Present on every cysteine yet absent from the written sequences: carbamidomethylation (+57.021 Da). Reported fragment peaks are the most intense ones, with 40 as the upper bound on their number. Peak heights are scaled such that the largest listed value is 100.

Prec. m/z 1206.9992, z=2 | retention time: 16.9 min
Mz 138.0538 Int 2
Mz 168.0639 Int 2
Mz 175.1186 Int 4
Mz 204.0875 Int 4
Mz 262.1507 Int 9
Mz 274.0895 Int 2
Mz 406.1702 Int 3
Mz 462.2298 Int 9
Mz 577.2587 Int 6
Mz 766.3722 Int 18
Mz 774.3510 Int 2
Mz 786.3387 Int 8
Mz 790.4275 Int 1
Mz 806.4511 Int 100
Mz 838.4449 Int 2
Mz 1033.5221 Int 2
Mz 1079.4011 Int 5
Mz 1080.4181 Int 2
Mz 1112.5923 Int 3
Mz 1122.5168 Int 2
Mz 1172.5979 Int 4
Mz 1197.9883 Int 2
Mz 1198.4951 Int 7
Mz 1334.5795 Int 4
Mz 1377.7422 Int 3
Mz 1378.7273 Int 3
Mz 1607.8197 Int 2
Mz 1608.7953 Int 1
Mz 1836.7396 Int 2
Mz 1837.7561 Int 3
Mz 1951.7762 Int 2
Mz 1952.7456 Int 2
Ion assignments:
175.1186	y1 +R
262.1507	y2 +S
462.2298	y4 +AE
577.2587	y5 +D
1079.4011	y9
774.3510	b7
1122.5168	b10 +AYN
1334.5795	b12 +PD
1836.7396	b16
1951.7762	b17 +D
1197.9883	parent-H2O^2
1198.4951	parent-NH3^2
1837.7561	b16 isotope
Proposed peptide: RASVCAEAYNPDEEEDDAESR
Confidence: 90%
Modifications: only the fixed ones | Chemical formula: C95H145N29O43S | Theoretical neutral mass: 2411.9772 Da | Error: +2.8 ppm | Matched intensity: 25% | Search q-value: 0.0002

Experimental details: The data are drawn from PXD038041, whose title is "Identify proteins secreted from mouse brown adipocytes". The sample under study is from Mus musculus. Recorded for this sample: strain: immortalized brown preadipocytes; material: conditioned medium of differentiated brown adipocytes; medium: serum-free medium, 24 h; extract: 3-kDa concentrated secreted proteins, in-gel tryptic digest. Peptides were generated by digestion with trypsin. Spectrometer: Q Exactive.